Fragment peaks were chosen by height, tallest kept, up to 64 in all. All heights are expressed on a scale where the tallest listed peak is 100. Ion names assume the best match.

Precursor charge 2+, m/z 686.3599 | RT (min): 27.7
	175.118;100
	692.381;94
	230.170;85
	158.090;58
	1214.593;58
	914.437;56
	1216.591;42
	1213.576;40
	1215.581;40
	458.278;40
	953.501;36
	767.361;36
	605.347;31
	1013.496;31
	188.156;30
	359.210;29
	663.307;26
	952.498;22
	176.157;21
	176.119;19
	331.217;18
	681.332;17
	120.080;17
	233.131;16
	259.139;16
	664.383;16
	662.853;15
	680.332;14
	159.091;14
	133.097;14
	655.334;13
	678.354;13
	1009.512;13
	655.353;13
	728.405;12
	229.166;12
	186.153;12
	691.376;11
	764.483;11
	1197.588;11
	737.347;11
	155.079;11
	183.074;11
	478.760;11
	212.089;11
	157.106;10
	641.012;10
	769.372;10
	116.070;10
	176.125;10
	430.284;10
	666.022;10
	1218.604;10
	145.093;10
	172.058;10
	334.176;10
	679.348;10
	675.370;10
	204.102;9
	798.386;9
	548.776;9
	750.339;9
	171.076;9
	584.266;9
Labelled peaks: 120.080 -> immonium F, 157.106 -> y1-H2O, 158.090 -> y1-NH3, 175.118 -> y1, 230.170 -> intact tag, 259.139 -> y2-NH3, 331.217 -> a1, 334.176 -> internal VFS, 359.210 -> b1, 430.284 -> a2, 458.278 -> b2, 605.347 -> b3, 663.307 -> y6-NH3, 664.383 -> a4, 680.332 -> y6, 692.381 -> b4, 750.339 -> y7-NH3, 767.361 -> y7, 914.437 -> y8, 952.498 -> b6, 1009.512 -> b7, 1013.496 -> y9, 1197.588 -> b9
Peptide matches:
  (+229.16)-EVFSPYGSTR: firm, 99%
Precursor error: +1.4 ppm; Intensity explained: 53%; Bond coverage: 7 of 9; Precursor neutral mass: 1370.705 Da

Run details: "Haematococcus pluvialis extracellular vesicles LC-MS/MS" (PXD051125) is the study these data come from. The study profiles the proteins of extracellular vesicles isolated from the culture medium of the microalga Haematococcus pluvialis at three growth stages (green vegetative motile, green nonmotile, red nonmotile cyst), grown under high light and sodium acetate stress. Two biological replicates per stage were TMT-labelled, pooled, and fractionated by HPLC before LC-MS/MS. Sample conditions: organism: Haematococcus pluvialis; material: extracellular vesicles from culture medium; treatment: high light (350 µmol/m2/s) and sodium acetate (45 mM) stress; extract: exosome protein extraction kit, tryptic peptides; method: TMT labelling, HPLC fractionation, LC-MS/MS. Proteins were digested with trypsin.